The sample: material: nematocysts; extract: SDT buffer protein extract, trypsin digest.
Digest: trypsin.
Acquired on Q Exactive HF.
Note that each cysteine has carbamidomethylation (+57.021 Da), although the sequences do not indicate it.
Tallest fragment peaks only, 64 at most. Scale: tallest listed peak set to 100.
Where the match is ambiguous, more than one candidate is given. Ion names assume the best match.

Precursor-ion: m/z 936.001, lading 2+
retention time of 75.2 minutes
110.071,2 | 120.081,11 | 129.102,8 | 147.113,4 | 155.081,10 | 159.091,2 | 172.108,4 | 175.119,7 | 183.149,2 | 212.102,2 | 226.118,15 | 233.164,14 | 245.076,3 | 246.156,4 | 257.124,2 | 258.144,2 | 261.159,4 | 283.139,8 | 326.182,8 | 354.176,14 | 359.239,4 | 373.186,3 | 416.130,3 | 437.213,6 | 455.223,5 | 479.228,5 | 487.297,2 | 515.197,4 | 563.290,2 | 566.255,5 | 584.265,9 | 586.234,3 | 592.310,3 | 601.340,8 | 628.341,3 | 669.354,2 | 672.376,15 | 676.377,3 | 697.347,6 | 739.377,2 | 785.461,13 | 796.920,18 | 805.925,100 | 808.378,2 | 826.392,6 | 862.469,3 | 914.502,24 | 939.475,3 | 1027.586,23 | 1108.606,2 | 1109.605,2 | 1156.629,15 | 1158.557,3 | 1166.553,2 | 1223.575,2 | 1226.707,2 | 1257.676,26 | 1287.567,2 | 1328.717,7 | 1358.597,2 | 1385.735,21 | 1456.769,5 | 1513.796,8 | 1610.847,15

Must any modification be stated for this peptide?
No, nothing to report.

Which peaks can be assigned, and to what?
{"y1": 175.119, "y2": 246.156, "y3": 359.239, "y4": 487.297, "y5": 601.340, "y6": 672.376, "y7": 785.461, "y8": 914.502, "y9": 1027.586, "y10": 1156.629, "y11": 1257.676, "y12": 1328.717, "y13": 1385.735, "y14": 1456.769, "y15": 1513.796, "y16": 1610.847, "y16²⁺": 805.925, "y17²⁺": 862.469, "b2": 261.159, "y16-H2O²⁺": 796.920, "a2": 233.164, "internal-PG": 155.081, "internal-PGA": 226.118, "internal-GAGA": 257.124, "internal-PGAG": 283.139, "internal-PGAGA": 354.176, "internal-PGAGAT": 455.223, "imm F": 120.081}

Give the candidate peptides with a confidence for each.
1. FLPGAGATEIELANQIAR 0.99

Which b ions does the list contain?
b2.

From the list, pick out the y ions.
y1, y2, y3, y4, y5, y6, y7, y8, y9, y10, y11, y12, y13, y14, y15, y16 and y17.

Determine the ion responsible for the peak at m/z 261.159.
Ion b2 is the peak at m/z 261.159: the first 2 residues (FL), charge 1+.